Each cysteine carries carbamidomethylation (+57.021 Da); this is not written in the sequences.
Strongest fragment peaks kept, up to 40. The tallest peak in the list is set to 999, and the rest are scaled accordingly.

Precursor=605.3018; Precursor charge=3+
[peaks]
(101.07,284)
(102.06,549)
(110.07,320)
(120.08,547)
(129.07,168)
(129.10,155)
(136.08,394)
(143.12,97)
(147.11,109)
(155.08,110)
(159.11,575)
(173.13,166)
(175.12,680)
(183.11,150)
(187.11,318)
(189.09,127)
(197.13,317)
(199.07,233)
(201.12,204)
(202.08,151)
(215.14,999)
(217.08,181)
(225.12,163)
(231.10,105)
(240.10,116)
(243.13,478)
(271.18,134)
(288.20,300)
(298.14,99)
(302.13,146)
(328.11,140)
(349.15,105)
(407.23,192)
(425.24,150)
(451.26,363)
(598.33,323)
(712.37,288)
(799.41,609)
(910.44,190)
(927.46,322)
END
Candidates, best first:
#1 ELISVDTEQSNFYLR (99%)
Modified residues: none; Theoretical neutral mass: 1812.8894 Da; Matched intensity: 84%; Cleavages seen: 8 of 14; Taxon: Rattus norvegicus; Neutral mass: 1812.884 Da
Peak identities:
- a2, 215.14
- y1, 175.12
- y6, 799.41
- internal SV-CO, 159.11
- a1, 102.06
- F immonium, 120.08
- b2, 243.13
- Y immonium, 136.08
- y3, 451.26
- y4, 598.33
- y7, 927.46
- internal SV, 187.11
- y2, 288.20
- y5, 712.37
- Q immonium, 101.07
- internal DT-H2O, 199.07
- internal IS, 201.12
- y7-NH3, 910.44
- internal DT, 217.08
- internal IS-CO, 173.13
- b2-H2O, 225.12
- internal SN, 202.08
- internal IS-H2O, 183.11
- b4-H2O, 425.24
- internal SVD, 302.13
- y2-NH3, 271.18
- internal DT-CO, 189.09
- internal TE, 231.10
- internal SNF, 349.15

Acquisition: Organism(s): Rattus norvegicus. Conditions of this sample: method: nanoLC-MS/MS, data-dependent acquisition, label-free. Proteins were proteolysed with trypsin.